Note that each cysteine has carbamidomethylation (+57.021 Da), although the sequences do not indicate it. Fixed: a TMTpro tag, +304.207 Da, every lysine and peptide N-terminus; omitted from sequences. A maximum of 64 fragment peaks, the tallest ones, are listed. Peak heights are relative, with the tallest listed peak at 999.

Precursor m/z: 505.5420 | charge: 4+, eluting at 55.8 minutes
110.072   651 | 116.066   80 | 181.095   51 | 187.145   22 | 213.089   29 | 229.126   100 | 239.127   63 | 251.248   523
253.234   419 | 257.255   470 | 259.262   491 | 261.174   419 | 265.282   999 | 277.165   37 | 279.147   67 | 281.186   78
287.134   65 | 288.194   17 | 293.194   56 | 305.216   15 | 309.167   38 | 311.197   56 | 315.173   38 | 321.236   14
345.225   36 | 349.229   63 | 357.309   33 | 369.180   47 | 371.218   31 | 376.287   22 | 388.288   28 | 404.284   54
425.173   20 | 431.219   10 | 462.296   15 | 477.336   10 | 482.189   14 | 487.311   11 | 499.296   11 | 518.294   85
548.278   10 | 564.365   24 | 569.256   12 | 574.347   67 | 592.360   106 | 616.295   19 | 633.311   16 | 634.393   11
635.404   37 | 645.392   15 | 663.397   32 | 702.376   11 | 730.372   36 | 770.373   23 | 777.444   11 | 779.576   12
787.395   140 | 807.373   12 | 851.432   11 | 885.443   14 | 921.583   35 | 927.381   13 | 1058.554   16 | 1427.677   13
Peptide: VTSAHKGPDETLR (very high)
Chemical formula: C75[13C]14H149N21[15N]4O27
Monoisotopic mass: 2018.1406 Da
Matched intensity: 23%
Precursor neutral mass: 2018.139 Da
Identified fragments:
mz,ion
518.294,y4
633.311,y5
730.372,y6
787.395,y7
404.284,b1
592.360,b3
663.397,b4
645.392,b7^2
616.295,y5-NH3
770.373,y7-NH3
487.311,b2-H2O
574.347,b3-H2O
376.287,a1
477.336,a2
564.365,a3
635.404,a4
110.072,immonium H
305.216,intact tag

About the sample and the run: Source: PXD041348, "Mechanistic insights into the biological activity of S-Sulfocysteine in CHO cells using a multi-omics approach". The sample analysed here came from Cricetulus griseus. The sample: run type: fraction series; strain: CHO-K1 GS; material: cells; extract: tryptic peptides, high pH reversed-phase fraction; fraction: fraction 3. Proteolytic enzyme: trypsin. The mass spectrometer was timsTOF Pro.